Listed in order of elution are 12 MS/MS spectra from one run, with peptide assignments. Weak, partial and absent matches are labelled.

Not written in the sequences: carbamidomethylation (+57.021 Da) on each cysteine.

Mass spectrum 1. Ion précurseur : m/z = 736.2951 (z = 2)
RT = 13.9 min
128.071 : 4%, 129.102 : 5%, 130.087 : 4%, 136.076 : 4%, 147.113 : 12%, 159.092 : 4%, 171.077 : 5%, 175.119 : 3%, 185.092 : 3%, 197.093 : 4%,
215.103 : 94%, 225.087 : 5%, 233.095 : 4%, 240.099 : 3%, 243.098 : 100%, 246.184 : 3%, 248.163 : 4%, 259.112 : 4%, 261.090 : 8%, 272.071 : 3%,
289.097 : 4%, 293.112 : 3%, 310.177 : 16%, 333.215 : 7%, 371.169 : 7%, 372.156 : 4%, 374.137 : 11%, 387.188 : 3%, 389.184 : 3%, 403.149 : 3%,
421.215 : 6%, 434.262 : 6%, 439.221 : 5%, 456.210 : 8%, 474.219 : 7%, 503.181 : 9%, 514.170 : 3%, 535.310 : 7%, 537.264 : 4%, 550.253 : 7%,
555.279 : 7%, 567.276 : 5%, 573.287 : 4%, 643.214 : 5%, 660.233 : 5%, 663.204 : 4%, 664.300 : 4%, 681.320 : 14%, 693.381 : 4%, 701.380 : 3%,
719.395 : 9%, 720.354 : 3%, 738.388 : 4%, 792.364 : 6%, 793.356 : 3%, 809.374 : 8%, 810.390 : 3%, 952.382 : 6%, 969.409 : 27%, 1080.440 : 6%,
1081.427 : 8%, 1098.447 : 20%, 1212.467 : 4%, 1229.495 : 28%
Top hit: [+26.0157]-SEMECQNQEYK (good)
Monoisotopic mass: 1470.5755 Da
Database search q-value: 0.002
Peak identities: y1-H2O 129.102, y1-NH3 130.087, imm(Y) 136.076, y1 147.113, a2 215.103, b2-H2O 225.087, internal EM-CO 233.095, b2 243.098, internal EM 261.090, internal CQ 289.097, internal EY 293.112, y2 310.177, internal QNQ 371.169, b3 374.137, y3-H2O 421.215, y3 439.221, b4 503.181, y4-NH3 550.253, y4 567.276, b5 663.204, y5-NH3 664.300, y5 681.320, y6 809.374, y7-NH3 952.382, y7 969.409, y8-H2O 1080.440, y8-NH3 1081.427, y8 1098.447, y9-NH3 1212.467, y9 1229.495

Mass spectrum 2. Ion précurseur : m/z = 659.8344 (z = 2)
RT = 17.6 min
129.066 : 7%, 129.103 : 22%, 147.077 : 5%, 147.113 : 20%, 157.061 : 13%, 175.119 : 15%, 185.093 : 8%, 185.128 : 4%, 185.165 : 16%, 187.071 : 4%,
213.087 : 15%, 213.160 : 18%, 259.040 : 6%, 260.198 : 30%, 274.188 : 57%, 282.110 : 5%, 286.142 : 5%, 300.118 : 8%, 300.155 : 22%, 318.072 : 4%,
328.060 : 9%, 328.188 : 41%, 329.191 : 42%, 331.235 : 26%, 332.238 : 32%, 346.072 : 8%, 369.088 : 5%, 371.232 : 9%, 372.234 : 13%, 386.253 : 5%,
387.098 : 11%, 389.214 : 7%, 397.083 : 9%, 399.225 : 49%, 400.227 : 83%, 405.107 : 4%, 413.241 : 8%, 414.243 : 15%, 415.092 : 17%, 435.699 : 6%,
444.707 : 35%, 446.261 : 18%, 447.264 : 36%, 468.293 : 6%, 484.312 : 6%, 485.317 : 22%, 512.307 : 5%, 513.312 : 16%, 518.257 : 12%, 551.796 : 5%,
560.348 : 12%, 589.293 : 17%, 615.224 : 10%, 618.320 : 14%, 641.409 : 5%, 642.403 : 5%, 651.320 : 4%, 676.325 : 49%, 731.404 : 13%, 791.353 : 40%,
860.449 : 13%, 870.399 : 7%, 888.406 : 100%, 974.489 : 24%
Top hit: N[+0.9840]TKNEISELNR (good)
Monoisotopic mass: 1317.6525 Da
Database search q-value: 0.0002
From protein: KRT4 protein (KRT4, A4IFP2)
Protein positions: 360-370
Peak identities: y1 175.119, y9++ 551.796, y5 618.320, precursor-NH3++ 651.320, y6 731.404, y7 860.449, y8 974.489

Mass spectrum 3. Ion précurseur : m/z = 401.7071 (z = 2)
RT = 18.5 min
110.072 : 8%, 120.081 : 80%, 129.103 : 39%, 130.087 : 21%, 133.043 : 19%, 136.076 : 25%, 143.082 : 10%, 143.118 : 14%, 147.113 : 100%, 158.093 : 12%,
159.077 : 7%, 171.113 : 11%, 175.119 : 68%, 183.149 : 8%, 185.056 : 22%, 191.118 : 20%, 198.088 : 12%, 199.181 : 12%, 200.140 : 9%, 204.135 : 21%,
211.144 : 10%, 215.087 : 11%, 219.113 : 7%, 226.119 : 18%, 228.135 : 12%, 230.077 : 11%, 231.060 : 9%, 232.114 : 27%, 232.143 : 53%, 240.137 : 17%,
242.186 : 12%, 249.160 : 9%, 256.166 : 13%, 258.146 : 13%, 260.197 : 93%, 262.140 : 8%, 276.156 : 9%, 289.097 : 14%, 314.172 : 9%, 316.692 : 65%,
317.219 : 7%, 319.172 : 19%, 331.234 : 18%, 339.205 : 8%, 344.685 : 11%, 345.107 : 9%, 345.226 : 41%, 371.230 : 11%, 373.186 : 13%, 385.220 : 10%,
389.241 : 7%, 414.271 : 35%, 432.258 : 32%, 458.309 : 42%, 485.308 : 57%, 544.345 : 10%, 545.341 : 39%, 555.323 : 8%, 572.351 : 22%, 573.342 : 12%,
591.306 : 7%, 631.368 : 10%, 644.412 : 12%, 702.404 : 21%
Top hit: DN[+0.9840]NLLGR (fair); else DNN[+0.9840]LLGR (speculative)
Peak identities for the leading candidate: y1-NH3 158.093, y1 175.119, b2 231.060, y2 232.143, b3 345.107, y3 345.226, y4 458.309, y5-NH3 555.323, y5 572.351

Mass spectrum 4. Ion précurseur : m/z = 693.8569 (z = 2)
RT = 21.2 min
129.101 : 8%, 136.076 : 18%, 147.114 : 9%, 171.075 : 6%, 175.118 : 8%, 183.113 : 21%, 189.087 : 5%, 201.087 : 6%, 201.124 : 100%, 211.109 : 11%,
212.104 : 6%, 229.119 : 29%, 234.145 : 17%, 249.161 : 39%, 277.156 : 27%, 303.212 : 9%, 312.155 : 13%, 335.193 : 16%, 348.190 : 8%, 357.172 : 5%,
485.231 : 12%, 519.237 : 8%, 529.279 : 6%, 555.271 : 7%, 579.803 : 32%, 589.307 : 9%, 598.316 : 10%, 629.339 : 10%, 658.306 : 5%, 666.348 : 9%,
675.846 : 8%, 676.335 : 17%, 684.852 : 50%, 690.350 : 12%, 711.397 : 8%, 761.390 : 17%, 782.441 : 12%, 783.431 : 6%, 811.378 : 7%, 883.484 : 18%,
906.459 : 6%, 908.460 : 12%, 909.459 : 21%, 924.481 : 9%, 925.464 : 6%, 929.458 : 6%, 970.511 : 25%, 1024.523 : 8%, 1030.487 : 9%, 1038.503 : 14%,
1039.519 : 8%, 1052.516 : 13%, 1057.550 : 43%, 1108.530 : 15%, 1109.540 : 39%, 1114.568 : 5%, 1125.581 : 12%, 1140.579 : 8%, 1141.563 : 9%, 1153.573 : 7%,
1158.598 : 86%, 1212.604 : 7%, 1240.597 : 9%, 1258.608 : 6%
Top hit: unidentified

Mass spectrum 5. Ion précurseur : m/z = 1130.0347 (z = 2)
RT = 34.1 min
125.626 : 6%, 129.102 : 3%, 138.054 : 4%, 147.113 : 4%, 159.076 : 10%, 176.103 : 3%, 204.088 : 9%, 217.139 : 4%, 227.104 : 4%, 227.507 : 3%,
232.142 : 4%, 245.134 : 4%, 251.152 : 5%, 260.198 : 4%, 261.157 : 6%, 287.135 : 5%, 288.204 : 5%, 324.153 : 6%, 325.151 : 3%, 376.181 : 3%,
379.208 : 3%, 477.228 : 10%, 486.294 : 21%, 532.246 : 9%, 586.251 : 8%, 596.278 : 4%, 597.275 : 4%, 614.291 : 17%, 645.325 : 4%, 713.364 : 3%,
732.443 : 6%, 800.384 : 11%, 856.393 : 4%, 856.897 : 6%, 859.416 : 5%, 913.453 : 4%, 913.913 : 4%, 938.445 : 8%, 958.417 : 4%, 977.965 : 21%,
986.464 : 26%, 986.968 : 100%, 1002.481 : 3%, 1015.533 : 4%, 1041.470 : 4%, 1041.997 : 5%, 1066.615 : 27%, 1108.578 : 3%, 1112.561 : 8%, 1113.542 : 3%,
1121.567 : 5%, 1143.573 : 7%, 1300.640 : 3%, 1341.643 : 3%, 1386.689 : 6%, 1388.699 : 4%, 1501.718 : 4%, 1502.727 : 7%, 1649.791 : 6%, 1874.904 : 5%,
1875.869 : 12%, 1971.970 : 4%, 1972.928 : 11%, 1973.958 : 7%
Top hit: SAQPPEFDSGVETLSVHTDNK isolated at M+1 (firm)
Monoisotopic mass: 2257.0499 Da
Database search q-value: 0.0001
From protein: Zona occludens protein 1 (TJP1, A0AAA9S4Y0)
Protein positions: 1666-1686
Peak identities: y1-H2O 129.102, y1 147.113, b2 159.076, y2 261.157, b3 287.135, internal PPE 324.153, y3 376.181, y4 477.228, internal PPEFD 586.251, y5-H2O 596.278, y5 614.291, y6 713.364, y7 800.384, y18-NH3++ 977.965, y18++ 986.464, y18++ isotope 986.968, y19-NH3++ 1041.997, y10 1143.573, y13 1386.689, y14 1501.718, y14 isotope 1502.727, y17 1874.904

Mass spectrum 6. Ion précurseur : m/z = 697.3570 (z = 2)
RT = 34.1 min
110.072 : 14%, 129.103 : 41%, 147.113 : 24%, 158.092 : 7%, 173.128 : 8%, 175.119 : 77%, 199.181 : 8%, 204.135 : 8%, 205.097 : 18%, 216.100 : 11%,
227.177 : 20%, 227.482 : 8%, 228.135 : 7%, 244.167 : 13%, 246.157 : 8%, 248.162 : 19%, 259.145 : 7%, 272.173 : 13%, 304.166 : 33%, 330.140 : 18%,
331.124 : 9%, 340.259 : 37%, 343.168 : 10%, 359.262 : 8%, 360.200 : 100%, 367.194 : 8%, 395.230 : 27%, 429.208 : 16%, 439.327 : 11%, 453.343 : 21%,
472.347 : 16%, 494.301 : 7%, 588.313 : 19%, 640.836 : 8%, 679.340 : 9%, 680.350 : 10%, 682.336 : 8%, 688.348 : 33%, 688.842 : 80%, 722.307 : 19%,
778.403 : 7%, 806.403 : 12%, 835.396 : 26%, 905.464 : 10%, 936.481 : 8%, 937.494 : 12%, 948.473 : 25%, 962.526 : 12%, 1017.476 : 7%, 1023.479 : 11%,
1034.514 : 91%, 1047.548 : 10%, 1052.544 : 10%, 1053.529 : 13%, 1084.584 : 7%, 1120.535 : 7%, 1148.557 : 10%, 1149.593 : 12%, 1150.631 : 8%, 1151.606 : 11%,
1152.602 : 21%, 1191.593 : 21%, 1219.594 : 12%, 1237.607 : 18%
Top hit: NSQVILEIDNAR plus a sodium ion in place of a proton (+21.982 Da), site not determined (good)
From protein: KRT15 protein (KRT15, Q17QL7)
Protein positions: 172-183
Peak identities: y1-NH3 158.092, y1 175.119, internal IL-CO 199.181, internal SQ 216.100, internal IL 227.177, internal QV 228.135, y2 246.157, b3 330.140, y3 360.200, b4 429.208, y5 588.313, precursor-H2O++ 688.348, precursor-NH3++ 688.842, y6-NH3 722.307, a7 778.403, b7 806.403, y7-NH3 835.396, y8-NH3 948.473, b9 1034.514, y9-NH3 1047.548, b10 1148.557, a11 1191.593, b11 1219.594

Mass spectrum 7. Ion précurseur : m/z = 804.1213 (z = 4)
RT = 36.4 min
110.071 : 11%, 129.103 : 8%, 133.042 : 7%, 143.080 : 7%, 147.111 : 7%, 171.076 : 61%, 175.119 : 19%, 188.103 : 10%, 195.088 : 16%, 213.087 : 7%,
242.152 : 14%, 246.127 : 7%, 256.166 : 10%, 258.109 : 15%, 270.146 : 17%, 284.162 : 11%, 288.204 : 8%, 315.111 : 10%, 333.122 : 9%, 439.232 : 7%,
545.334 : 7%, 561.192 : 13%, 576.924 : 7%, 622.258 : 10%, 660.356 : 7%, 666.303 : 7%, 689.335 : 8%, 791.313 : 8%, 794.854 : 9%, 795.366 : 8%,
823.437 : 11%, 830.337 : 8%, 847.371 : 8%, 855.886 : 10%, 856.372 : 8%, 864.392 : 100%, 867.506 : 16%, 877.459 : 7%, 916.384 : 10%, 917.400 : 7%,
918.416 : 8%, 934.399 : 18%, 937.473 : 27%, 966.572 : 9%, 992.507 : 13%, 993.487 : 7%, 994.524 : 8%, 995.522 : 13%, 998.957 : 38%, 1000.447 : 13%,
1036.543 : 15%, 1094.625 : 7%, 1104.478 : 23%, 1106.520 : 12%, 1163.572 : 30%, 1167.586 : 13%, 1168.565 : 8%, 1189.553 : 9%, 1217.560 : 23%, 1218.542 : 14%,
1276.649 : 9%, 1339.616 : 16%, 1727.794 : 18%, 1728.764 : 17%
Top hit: GHP[+15.9949]GSP[+15.9949]GPAGSP[+15.9949]GLP[+15.9949]GVP[+15.9949]GSMGDMVNYDEIKR (speculative)
Peak identities: imm(H) 110.071, internal P[+15.9949]G-CO 143.080, internal P[+15.9949]G 171.076, y1 175.119, b2 195.088, internal P[+15.9949]GS 258.109, internal P[+15.9949]GV 270.146, internal P[+15.9949]GL 284.162, internal GSMG 333.122, y4 545.334, b7 622.258, y5 660.356, y18+++ 666.303, y6 823.437, b10 847.371, y15-NH3++ 855.886, y15++ 864.392, b11-H2O 916.384, b11 934.399, y7 937.473, y18++ 998.957, y8 1036.543, b13 1104.478, y9 1167.586, a14 1189.553, b14 1217.560, y11 1339.616, y15 1727.794

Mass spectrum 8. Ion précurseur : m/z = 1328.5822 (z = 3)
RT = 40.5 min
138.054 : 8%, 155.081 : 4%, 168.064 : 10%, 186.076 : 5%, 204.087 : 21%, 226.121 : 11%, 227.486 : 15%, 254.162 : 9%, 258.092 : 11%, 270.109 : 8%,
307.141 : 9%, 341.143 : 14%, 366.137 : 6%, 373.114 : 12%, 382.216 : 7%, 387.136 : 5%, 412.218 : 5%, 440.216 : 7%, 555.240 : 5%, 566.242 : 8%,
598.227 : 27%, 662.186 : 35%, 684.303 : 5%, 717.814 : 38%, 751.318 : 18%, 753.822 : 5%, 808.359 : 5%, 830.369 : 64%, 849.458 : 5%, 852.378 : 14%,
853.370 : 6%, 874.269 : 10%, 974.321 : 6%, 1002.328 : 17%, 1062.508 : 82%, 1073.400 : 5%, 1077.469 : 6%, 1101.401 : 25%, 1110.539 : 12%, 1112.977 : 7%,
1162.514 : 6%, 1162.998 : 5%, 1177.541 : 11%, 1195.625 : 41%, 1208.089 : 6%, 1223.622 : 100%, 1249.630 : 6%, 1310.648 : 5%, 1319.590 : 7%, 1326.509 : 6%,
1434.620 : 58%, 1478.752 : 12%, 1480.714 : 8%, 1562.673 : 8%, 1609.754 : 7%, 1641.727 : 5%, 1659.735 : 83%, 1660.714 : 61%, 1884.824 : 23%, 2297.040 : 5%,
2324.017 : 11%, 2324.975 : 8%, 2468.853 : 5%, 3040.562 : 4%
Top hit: RPGAPIQETCIPCECDPDGAVPGAPCDPLTGQCVCK isolated at M+1 (firm)
Monoisotopic mass: 3981.7246 Da
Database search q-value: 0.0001
From protein: Laminin subunit beta 3 (LAMB3, F1MMK1)
Protein positions: 367-402
Peak identities: internal PG 155.081, internal PGA 226.121, b2 254.162, internal PC 258.092, internal PDG 270.109, y2 307.141, b4 382.216, internal PCE 387.136, internal PDGAV 440.216, y4 566.242, internal PGAPCD 598.227, internal PCDPLT 684.303, y12++ 717.814, y6 751.318, y15++ 830.369, b8 849.458, y7 852.378, y9 1062.508, b19++ 1077.469, b10 1110.539, b20++ 1112.977, b21++ 1162.514, y10 1177.541, a11 1195.625, b11 1223.622, y12 1434.620, b13 1480.714, y14 1562.673, b14 1609.754, y15-H2O 1641.727, y15 1659.735, b16 1884.824, b21 2324.017

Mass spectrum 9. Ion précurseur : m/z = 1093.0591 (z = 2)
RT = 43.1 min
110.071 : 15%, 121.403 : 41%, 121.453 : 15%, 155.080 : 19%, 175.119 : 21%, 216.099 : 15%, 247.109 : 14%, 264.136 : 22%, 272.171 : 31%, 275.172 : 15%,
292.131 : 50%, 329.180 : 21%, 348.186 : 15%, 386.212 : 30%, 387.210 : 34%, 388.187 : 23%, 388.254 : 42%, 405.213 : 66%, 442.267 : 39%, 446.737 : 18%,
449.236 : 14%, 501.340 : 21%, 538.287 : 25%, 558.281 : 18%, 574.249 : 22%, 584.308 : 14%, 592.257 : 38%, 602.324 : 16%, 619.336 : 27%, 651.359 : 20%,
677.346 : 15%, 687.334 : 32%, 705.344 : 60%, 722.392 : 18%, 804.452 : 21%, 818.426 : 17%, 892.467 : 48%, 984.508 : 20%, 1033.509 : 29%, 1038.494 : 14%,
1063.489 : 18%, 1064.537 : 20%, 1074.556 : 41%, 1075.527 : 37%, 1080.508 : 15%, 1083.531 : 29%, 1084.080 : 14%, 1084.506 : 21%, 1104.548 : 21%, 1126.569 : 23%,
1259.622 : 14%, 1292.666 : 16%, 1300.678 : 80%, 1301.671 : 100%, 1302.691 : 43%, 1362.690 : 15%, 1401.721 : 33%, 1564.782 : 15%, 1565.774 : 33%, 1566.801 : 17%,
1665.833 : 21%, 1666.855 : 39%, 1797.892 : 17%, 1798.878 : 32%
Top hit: GPPPARPEYDLVCIGLTGSGK isolated at M+1 (fair)
Peak identities: b2 155.080, y4 348.186, y5 449.236, y7-NH3 602.324, y7 619.336, y9 892.467, b10-NH3 1063.489, b10 1080.508, b12 1292.666, b14 1565.774

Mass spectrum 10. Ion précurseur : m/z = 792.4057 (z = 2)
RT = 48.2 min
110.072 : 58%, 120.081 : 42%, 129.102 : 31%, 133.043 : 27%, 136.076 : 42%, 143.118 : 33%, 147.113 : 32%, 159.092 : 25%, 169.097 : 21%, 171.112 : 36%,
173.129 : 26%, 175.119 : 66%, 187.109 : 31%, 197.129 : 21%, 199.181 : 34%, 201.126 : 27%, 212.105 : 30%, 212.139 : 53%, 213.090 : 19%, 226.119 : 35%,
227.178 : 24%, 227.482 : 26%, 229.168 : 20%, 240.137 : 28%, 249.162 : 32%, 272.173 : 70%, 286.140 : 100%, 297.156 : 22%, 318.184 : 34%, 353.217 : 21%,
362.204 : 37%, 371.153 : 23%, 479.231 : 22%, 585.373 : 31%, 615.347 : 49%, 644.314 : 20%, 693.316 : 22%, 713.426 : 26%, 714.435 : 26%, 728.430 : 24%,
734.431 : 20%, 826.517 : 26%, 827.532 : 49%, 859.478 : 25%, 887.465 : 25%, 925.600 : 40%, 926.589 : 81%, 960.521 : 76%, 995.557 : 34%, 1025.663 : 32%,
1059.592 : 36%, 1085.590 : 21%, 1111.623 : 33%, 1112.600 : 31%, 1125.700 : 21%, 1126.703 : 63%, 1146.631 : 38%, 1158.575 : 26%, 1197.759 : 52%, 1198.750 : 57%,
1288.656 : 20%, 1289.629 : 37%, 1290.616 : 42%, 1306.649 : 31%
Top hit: YLCSVTMLPLTER isolated at M+1 (firm)
Monoisotopic mass: 1581.7895 Da
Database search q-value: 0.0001
From protein: Nucleoporin 210 (NUP210, F1MPW7)
Protein positions: 1643-1655
Peak identities: imm(C(cam)) 133.043, imm(Y) 136.076, y1 175.119, a2 249.162, y5 615.347, y6 728.430, y7 859.478, y8 960.521, y9 1059.592, y10 1146.631, y11-H2O 1288.656, y11-NH3 1289.629, y11 1306.649

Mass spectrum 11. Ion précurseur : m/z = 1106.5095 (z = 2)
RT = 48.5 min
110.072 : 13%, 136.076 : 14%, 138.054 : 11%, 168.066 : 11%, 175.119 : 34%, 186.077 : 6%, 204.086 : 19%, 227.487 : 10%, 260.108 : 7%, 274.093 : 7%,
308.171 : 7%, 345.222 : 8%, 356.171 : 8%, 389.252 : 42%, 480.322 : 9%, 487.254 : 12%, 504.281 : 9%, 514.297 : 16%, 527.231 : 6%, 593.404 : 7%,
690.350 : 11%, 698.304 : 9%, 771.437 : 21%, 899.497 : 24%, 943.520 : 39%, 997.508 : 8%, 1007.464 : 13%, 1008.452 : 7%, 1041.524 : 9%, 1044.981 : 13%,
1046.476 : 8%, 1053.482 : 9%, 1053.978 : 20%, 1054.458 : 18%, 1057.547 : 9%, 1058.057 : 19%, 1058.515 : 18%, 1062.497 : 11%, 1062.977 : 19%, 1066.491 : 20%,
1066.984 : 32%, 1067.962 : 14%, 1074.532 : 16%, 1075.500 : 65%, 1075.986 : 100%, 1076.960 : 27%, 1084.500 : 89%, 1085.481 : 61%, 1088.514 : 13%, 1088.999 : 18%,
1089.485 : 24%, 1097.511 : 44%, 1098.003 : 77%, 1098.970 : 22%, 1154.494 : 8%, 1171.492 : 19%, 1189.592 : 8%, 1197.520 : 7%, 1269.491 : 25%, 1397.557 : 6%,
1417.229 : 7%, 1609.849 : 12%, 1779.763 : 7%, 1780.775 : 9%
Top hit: QMVGQVNVEMDATPGIDLTR and a potassium ion in place of a proton (+37.956 Da), position not fixed by the fragments (tentative)
Peak identities: y1 175.119, b2 260.108, y3 389.252, y4-NH3 487.254, y4 504.281, b5-NH3 527.231, y7 771.437, y9 943.520, y10-NH3 1041.524, precursor-H2O++ 1097.511, precursor-NH3++ 1098.003, b10 1154.494, y11 1189.592, b11 1269.491

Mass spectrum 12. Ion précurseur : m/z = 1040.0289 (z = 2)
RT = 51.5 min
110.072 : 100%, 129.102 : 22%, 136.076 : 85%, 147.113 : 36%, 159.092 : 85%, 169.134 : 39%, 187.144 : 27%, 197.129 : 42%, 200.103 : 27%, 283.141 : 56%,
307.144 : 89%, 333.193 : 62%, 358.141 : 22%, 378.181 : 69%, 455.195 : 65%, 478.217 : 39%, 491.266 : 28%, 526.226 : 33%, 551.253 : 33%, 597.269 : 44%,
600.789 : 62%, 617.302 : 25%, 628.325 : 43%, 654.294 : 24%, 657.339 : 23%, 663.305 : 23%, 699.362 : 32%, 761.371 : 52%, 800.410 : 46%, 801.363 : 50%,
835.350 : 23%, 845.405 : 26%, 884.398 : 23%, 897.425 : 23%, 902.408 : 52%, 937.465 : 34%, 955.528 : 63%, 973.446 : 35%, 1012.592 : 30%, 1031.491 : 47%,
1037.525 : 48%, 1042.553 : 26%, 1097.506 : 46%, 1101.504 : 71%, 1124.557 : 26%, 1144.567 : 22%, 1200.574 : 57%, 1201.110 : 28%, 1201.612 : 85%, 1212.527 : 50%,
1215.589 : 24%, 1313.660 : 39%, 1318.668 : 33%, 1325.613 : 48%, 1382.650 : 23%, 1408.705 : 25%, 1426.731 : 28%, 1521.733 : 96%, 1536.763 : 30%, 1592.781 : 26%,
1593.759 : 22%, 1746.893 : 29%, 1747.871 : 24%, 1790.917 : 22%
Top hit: TIWAAGAGATHSPPTDLVWK (fair)
Peak identities: imm(H) 110.072, y1-H2O 129.102, y1 147.113, imm(W) 159.092, a2 187.144, b2-H2O 197.129, internal AAG 200.103, y2 333.193, y8 955.528, b11 1037.525, y9 1042.553, b12 1124.557, b14 1318.668, y13 1408.705, y15 1536.763, b18 1746.893

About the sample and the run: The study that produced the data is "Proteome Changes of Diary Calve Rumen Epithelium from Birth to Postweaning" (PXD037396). Taxon: Bos taurus. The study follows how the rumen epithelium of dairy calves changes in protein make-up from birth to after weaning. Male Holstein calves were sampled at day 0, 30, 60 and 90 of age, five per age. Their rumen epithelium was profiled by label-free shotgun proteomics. Conditions of this sample: strain: Holstein; material: rumen epithelium. Proteins were digested with trypsin. The measurements used Q Exactive HF as the mass spectrometer and HCD for fragmentation.